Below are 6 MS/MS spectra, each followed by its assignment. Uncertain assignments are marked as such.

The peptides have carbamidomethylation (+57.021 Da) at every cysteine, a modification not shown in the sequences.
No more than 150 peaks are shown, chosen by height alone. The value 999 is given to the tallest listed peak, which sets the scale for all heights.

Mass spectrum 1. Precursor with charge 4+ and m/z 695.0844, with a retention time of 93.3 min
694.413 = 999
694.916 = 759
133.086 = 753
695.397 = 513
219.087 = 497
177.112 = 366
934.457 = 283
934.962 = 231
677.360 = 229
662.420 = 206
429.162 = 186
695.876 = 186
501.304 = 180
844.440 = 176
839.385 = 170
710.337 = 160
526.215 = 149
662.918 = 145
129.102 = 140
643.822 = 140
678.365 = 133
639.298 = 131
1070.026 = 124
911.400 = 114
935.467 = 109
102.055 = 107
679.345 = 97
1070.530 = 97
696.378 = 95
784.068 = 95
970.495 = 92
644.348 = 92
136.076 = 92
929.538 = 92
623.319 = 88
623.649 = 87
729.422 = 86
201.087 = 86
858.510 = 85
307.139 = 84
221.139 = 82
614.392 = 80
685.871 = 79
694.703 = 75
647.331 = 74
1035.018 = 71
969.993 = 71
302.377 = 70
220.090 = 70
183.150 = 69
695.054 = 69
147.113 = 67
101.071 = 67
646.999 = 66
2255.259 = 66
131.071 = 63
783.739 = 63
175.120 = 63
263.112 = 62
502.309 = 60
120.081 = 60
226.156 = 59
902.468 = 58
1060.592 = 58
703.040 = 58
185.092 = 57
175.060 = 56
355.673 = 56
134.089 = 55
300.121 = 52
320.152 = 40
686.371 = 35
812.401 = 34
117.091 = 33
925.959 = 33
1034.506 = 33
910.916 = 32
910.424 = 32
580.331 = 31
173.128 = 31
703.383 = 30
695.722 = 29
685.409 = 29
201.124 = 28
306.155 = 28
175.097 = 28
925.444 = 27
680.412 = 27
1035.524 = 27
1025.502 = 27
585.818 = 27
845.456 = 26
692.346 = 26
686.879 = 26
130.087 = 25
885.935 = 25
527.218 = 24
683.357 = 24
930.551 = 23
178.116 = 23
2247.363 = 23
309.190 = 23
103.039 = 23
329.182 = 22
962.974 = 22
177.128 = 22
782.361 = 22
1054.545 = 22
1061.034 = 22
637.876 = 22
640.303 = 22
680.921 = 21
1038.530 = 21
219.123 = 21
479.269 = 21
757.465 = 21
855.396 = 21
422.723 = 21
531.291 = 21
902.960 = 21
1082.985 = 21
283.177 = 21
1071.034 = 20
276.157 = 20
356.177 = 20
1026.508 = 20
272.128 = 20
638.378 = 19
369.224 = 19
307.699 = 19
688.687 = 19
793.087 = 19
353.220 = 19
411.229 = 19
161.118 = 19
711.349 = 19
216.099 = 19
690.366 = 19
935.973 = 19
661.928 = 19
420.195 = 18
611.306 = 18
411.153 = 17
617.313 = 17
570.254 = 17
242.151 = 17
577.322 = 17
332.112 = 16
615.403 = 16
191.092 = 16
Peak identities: imm(E) = 102.055; imm(F) = 120.081; y1-H2O = 129.102; y1-NH3 = 130.087; y1 = 147.113; b2 = 185.092; y4-H2O²⁺ = 242.151; a3 = 272.128; y2 = 276.157; b3 = 300.121; y5²⁺ = 307.699; int SDE = 332.112; b4-H2O = 411.153; int EPIA = 411.229; y7²⁺ = 422.723; b4 = 429.162; y8²⁺ = 479.269; y4 = 501.304; y4 13C = 502.309; b5 = 526.215; b5 13C = 527.218; a6 = 611.306; y5 = 614.392; y10²⁺ = 617.313; y15³⁺ = 623.319; y15³⁺ 13C = 623.649; b6 = 639.298; b6 13C = 640.303; y16³⁺ = 646.999; y16³⁺ 13C = 647.331; b7 = 710.337; y6 = 729.422; int PFKFDM(+15.99) = 782.361; y20³⁺ = 783.739; y20³⁺ 13C = 784.068; y13²⁺ = 812.401; b8 = 839.385; y7 = 844.440; y14²⁺ = 885.935; y15-CH4SO²⁺ = 902.468; b9 = 910.424; y15-H2O²⁺ = 925.444; y15-NH3²⁺ = 925.959; y15²⁺ = 934.457; y15²⁺ 13C = 934.962; y15²⁺ 13C2 = 935.467; y15²⁺ 13C3 = 935.973; y16²⁺ = 969.993; y16²⁺ 13C = 970.495; y17-H2O²⁺ = 1025.502; y17²⁺ = 1034.506; y18-H2O²⁺ = 1061.034; y18²⁺ = 1070.026; y18²⁺ 13C = 1070.530; y18²⁺ 13C2 = 1071.034
Call: PSDEPIAEAPFKFDM(+15.99)ELDDLPKEK (prob. 99%)
Modifications: oxidation on M15 | Bond coverage: 18 of 23 | Source protein: Mitogen-activated protein kinase 1 (MAPK1, P28482) | Protein positions: 319-342 | Precursor neutral mass: 2776.308 Da | Order not shown by the fragments: P1-S2, K12-D14, M15-E16, P21-K22

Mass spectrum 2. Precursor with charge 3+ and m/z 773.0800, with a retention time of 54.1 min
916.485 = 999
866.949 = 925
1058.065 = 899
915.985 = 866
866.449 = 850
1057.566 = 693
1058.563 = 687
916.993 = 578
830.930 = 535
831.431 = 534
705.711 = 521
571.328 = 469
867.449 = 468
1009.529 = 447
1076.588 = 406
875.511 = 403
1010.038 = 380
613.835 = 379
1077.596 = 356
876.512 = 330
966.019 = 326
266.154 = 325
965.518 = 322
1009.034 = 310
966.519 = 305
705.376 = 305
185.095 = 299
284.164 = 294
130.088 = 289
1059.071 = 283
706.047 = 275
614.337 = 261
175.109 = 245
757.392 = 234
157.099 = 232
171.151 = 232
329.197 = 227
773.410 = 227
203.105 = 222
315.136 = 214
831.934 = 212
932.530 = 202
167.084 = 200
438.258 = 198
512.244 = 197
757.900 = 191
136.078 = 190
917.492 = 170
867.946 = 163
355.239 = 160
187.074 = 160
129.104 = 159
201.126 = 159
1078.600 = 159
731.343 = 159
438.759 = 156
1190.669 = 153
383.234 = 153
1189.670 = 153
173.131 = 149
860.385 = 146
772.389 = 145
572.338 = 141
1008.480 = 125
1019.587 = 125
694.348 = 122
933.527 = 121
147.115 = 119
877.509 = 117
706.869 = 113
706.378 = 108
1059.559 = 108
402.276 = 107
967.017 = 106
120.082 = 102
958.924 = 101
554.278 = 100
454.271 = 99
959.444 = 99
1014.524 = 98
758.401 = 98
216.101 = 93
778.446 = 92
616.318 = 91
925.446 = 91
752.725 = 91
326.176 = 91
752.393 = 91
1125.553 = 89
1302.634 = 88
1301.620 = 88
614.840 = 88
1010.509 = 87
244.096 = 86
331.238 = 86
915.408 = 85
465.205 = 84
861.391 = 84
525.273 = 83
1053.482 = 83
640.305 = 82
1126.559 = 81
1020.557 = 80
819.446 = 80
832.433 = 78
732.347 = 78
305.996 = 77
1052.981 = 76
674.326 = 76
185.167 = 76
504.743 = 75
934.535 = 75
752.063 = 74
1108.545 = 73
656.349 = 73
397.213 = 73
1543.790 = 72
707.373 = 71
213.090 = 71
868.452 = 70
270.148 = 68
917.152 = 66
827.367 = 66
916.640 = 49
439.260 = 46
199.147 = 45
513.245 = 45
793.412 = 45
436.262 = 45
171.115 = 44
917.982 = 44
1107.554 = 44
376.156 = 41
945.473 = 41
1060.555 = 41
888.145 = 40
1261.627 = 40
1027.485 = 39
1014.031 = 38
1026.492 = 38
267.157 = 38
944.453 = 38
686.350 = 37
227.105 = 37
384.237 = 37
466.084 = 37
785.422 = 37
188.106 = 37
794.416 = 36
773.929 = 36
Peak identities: a2 = 175.109; b2-H2O = 185.095; b2 = 203.105; y19³⁺ = 705.711; y19³⁺ 13C = 706.047; y19³⁺ 13C2 = 706.378; y14²⁺ = 830.930; y14²⁺ 13C = 831.431; y14²⁺ 13C2 = 831.934; y14²⁺ 13C3 = 832.433; y15²⁺ = 866.449; y15²⁺ 13C = 866.949; y15²⁺ 13C2 = 867.449; y15²⁺ 13C3 = 867.946; y16²⁺ = 915.985; y16²⁺ 13C = 916.485; y16²⁺ 13C2 = 916.993; y16²⁺ 13C3 = 917.492; y17²⁺ = 965.518; y17²⁺ 13C = 966.019; y17²⁺ 13C2 = 966.519; y17²⁺ 13C3 = 967.017; b18-H2O²⁺ = 1014.524
Call: TTGQVVAM(+15.99)KKIRLESEEEGVP (prob. 90%)
Modifications: oxidation on M8 | Bond coverage: 5 of 20 | Source protein: Cyclin-dependent kinase 1 (CDK1, P06493) | Protein positions: 25-45 | Precursor neutral mass: 2316.218 Da | Order not shown by the fragments: G3-Q4, M8-P21

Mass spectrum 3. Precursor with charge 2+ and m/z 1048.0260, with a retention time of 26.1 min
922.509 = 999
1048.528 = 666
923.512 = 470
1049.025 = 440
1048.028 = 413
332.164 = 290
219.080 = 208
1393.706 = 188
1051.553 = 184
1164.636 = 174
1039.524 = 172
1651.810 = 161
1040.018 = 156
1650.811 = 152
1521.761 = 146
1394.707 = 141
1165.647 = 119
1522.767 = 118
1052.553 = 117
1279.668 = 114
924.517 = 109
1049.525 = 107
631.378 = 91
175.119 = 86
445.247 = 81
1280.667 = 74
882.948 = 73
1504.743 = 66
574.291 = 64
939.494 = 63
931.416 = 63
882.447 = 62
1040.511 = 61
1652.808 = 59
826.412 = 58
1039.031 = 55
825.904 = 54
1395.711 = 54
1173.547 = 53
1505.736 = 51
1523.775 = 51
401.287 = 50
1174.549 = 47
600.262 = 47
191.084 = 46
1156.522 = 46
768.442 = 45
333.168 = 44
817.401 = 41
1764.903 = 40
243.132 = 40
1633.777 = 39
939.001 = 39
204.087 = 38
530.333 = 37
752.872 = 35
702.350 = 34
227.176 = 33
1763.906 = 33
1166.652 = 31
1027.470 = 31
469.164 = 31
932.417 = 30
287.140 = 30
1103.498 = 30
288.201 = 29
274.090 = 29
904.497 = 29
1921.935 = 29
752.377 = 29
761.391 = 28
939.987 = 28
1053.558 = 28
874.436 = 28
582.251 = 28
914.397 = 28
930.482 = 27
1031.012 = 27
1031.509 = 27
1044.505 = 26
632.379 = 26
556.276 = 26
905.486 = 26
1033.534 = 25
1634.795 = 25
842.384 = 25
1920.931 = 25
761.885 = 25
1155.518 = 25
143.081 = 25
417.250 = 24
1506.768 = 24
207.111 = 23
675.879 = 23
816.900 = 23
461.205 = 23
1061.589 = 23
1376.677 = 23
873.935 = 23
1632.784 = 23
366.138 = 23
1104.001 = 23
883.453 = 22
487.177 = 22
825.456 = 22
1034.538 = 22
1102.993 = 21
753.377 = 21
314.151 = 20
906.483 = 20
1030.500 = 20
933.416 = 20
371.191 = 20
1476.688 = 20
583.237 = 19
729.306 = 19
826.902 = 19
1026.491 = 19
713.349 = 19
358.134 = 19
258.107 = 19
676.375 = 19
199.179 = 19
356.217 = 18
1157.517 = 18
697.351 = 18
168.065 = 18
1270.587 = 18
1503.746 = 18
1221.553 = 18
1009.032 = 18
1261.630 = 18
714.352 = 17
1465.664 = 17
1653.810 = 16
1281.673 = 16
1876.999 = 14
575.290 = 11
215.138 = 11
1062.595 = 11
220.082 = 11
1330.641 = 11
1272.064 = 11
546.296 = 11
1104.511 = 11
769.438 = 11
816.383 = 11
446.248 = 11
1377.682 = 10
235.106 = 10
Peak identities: y1 = 175.119; a2 = 191.084; int LL-CO = 199.179; int LE-CO = 215.138; b2 = 219.080; b2 13C = 220.082; int LL = 227.176; int LE = 243.132; int EQ = 258.107; y2 = 288.201; b3-H2O = 314.151; b3 = 332.164; b3 13C = 333.168; int LLE = 356.217; int QND = 358.134; int LEQ = 371.191; y3 = 401.287; a4 = 417.250; b4 = 445.247; b4 13C = 446.248; int EQND = 487.177; y4 = 530.333; a5 = 546.296; b5-H2O = 556.276; b5 = 574.291; b5 13C = 575.290; y5 = 631.378; y5 13C = 632.379; y12²⁺ = 697.351; b6 = 702.350; y13-H2O²⁺ = 752.377; y13-NH3²⁺ = 752.872; y13-NH3²⁺ 13C = 753.377; y13²⁺ = 761.391; y13²⁺ 13C = 761.885; y6 = 768.442; b7 = 816.383; y14-H2O²⁺ = 816.900; y14-NH3²⁺ = 817.401; y7 = 825.456; y14²⁺ = 825.904; y14²⁺ 13C = 826.412; y15-NH3²⁺ = 873.935; y15-NH3²⁺ 13C = 874.436; y15²⁺ = 882.447; y15²⁺ 13C = 882.948; y15²⁺ 13C2 = 883.453; y8-H2O = 904.497; y8-NH3 = 905.486; y8-NH3 13C = 906.483; b8-NH3 = 914.397; y8 = 922.509; y8 13C = 923.512; y8 13C2 = 924.517; y16-NH3²⁺ = 930.482; b8 = 931.416; b8 13C = 932.417; b8 13C2 = 933.416; y16²⁺ = 939.001; y16²⁺ 13C = 939.494; y16²⁺ 13C2 = 939.987; b9-H2O = 1026.491; b9-NH3 = 1027.470; y9-H2O = 1033.534; y9-H2O 13C = 1034.538; precursor-H2O²⁺ = 1039.031; precursor-NH3²⁺ = 1039.524; precursor-NH3²⁺ 13C = 1040.018; precursor-NH3²⁺ 13C2 = 1040.511; b9 = 1044.505; precursor²⁺ = 1048.028; precursor²⁺ 13C = 1048.528; precursor²⁺ 13C2 = 1049.025; precursor²⁺ 13C3 = 1049.525; y9 = 1051.553; y9 13C = 1052.553; y9 13C2 = 1053.558; b10-H2O = 1155.518; b10-NH3 = 1156.522; b10-NH3 13C = 1157.517; y10 = 1164.636; y10 13C = 1165.647; y10 13C2 = 1166.652; b10 = 1173.547; b10 13C = 1174.549; b11 = 1270.587; y11 = 1279.668; y11 13C = 1280.667; y11 13C2 = 1281.673; y12-NH3 = 1376.677; y12-NH3 13C = 1377.682; y12 = 1393.706; y12 13C = 1394.707; y12 13C2 = 1395.711; y13-H2O = 1503.746; y13-NH3 = 1504.743; y13-NH3 13C = 1505.736; y13 = 1521.761; y13 13C = 1522.767; y13 13C2 = 1523.775; y14-H2O = 1632.784; y14-NH3 = 1633.777; y14-NH3 13C = 1634.795; y14 = 1650.811; y14 13C = 1651.810; y14 13C2 = 1652.808; y14 13C3 = 1653.810; y15 = 1763.906; y15 13C = 1764.903; y16 = 1876.999; b17 = 1920.931; b17 13C = 1921.935
Call: SMLLEQNDLEPGHTELLR (prob. 99%)
Modifications: none | Bond coverage: 16 of 17 | Source protein: FAS-associated death domain protein (FADD, Q13158) | Protein positions: 47-64 | Precursor neutral mass: 2094.037 Da | Order not shown by the fragments: S1-M2

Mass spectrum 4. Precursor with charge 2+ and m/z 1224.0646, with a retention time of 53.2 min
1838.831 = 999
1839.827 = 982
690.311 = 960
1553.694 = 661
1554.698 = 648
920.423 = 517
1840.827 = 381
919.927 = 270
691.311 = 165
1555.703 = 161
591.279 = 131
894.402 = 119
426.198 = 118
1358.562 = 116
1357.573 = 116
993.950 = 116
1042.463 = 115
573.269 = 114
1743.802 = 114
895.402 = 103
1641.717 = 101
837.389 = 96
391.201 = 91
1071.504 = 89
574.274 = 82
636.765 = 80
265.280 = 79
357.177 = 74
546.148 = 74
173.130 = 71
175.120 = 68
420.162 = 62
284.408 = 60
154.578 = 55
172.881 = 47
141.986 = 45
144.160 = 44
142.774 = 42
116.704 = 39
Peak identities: a2 = 173.130; y1 = 175.120; b4-H2O = 357.177; y3 = 391.201; b6-H2O = 591.279; y6 = 690.311; y6 13C = 691.311; y7 = 837.389; y8 = 894.402; y8 13C = 895.402; y17²⁺ = 919.927; y17²⁺ 13C = 920.423; y12 = 1357.573; y17 = 1838.831; y17 13C = 1839.827; y17 13C2 = 1840.827
Call: SLSSSFPTSPVNSDFGFPSDSER (prob. 90%)
Modifications: none | Bond coverage: 7 of 22 | Source protein: Circadian-associated transcriptional repressor (CIART, Q8N365) | Protein positions: 14-36 | Precursor neutral mass: 2446.115 Da | Order not shown by the fragments: S1-F6, P7-V11, N12-F15, P18-D20, S21-E22

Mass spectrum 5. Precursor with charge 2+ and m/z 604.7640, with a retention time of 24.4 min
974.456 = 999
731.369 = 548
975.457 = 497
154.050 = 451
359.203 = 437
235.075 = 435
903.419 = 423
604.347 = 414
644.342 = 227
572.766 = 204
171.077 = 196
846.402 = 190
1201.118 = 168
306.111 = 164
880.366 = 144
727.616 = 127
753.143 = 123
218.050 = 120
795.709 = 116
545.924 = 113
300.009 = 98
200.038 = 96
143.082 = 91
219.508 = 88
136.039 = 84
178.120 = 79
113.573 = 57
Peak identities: b2-CH4SO = 171.077; b2 = 235.075; b3 = 306.111; y3 = 359.203; precursor-CH4SO²⁺ = 572.766; y6 = 644.342; y7 = 731.369; y8 = 846.402; y9 = 903.419; y10 = 974.456; y10 13C = 975.457
Call: SM(+15.99)AGDSGIDSPR (prob. 99%)
Modifications: oxidation on M2 | Bond coverage: 6 of 11 | Source protein: Storkhead-box protein 1 (STOX1, Q6ZVD7) | Protein positions: 930-941 | Precursor neutral mass: 1207.513 Da | Order not shown by the fragments: S1-M2, G7-D9, S10-R12

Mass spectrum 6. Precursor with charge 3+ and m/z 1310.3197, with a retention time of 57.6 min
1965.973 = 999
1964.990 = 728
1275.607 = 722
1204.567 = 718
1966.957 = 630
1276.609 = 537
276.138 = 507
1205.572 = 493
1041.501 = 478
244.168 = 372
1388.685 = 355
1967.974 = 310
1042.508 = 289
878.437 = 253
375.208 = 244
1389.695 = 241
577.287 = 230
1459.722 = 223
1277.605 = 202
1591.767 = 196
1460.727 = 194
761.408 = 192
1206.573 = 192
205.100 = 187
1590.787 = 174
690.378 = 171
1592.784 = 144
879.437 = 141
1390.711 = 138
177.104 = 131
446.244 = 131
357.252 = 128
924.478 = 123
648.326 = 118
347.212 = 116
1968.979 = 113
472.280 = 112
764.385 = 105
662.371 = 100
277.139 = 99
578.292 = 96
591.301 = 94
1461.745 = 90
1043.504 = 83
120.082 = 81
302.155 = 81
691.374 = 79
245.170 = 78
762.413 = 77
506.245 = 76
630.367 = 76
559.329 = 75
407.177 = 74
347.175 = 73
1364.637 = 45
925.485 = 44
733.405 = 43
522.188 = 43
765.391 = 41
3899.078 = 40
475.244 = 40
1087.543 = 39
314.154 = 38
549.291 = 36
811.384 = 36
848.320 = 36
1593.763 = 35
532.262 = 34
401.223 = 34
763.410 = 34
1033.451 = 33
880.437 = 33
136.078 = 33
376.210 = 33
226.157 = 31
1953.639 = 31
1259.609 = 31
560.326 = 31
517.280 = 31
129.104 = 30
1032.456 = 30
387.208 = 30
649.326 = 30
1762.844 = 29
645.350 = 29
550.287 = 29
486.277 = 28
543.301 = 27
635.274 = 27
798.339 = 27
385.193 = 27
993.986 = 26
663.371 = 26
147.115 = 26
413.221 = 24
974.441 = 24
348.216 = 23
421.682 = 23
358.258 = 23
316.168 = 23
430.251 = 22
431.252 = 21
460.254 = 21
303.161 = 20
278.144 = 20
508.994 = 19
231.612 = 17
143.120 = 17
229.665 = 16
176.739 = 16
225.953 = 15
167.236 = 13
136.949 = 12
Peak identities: imm(F) = 120.082; y1-H2O = 129.104; imm(Y) = 136.078; y1 = 147.115; int FG-CO = 177.104; int FG = 205.100; y2-H2O = 226.157; y2 = 244.168; y2 13C = 245.170; int GFA = 276.138; int GFA 13C = 277.139; int GFA 13C2 = 278.144; int AVM = 302.155; int AVM 13C = 303.161; y3 = 357.252; y3 13C = 358.258; int GFAV = 375.208; int GFAV 13C = 376.210; int MALA = 387.208; y4 = 472.280; int NYED = 522.188; y6 = 764.385; y6 13C = 765.391; y7 = 878.437; y7 13C = 879.437; y7 13C2 = 880.437; y8 = 1041.501; y8 13C = 1042.508; y8 13C2 = 1043.504; y9 = 1204.567; y9 13C = 1205.572; y9 13C2 = 1206.573; y10 = 1275.607; y10 13C = 1276.609; y10 13C2 = 1277.605; y11 = 1388.685; y11 13C = 1389.695; y12 = 1459.722; y12 13C = 1460.727; y13 = 1590.787; y17 = 1964.990
Call: (+42.01)-MFGTGGGLLEYRASLLAGKGFAVMALAYYNYEDLPK (prob. 75%) or MFGTGGGLLEYRASLLAGK(+42.01)GFAVMALAYYNYEDLPK (prob. 15%)
Precursor neutral mass: 3927.937 Da

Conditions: The biological source of the sample is Homo sapiens. Fragmentation mode: HCD.